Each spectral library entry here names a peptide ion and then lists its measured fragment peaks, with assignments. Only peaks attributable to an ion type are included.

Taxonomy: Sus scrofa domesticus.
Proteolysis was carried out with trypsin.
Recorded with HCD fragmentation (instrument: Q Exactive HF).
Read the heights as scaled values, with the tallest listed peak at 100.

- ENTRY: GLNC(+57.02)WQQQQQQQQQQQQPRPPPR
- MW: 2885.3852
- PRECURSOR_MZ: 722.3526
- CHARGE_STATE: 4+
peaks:
101.071[93] (Q immonium)
143.117[40] (a2)
171.113[38] (b2)
285.156[34] (b3)
360.220[29] (y6²⁺)
385.184[46] (int QQQ)
424.247[37] (y7²⁺)
466.277[98] (y4)
552.305[52] (y9²⁺)
607.823[34] (y10-NH3²⁺)
616.332[72] (y10²⁺)
651.311[45] (y20⁴⁺)
680.362[100] (y11²⁺)
702.402[41] (y6-NH3)
735.881[70] (y12-NH3²⁺)
744.395[98] (y12²⁺)
799.911[85] (y13-NH3²⁺)
808.420[76] (y13²⁺)
863.932[42] (y14-NH3²⁺)
872.450[81] (y14²⁺)
936.484[45] (y15²⁺)
Probability: 99%